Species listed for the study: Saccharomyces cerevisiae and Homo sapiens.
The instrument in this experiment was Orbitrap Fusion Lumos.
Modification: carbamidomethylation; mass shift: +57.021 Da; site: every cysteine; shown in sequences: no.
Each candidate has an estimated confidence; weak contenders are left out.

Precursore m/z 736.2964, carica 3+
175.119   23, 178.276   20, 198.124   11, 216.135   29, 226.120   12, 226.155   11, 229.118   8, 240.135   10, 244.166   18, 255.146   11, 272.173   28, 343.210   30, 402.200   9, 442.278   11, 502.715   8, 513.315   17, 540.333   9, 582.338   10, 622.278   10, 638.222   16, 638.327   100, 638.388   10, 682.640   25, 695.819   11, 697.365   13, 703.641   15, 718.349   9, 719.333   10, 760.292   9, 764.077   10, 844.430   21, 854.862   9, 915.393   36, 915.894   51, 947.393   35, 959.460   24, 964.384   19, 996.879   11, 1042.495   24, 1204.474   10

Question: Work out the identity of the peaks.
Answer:
* 947.393 = y17-H3PO4++
* 343.210 = y3
* 216.135 = b2
* 272.173 = y2
* 959.460 = y9-H3PO4
* 175.119 = y1
* 844.430 = y8-H3PO4
* 513.315 = y5
* 703.641 = prec-H3PO4+++
* 697.365 = y7-H3PO4
* 442.278 = y4
* 695.819 = y12-H3PO4++
* 255.146 = b3-H2O
* 198.124 = b2-H2O
* 622.278 = y11-H3PO4++
* 582.338 = y6-H3PO4
* 1204.474 = y10
* 402.200 = b4

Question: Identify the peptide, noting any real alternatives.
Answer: SKGESDDFHM[Oxidation]DFDS[Phospho]AVAPR (prob. 99%)